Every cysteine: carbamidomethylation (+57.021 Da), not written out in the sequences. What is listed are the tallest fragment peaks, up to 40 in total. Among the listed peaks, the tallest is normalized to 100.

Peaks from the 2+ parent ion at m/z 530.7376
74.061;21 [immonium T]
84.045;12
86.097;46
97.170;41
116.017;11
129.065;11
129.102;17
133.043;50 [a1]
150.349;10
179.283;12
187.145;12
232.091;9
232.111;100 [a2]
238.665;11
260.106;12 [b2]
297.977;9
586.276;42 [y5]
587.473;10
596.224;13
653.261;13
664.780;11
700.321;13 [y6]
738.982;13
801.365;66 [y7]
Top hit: CVTNPCGPR - 80%

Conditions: Material from Homo sapiens was analysed. Sample conditions: material: hair. The proteins had been digested by trypsin. Fragmentation was carried out by HCD, with Q Exactive as the instrument.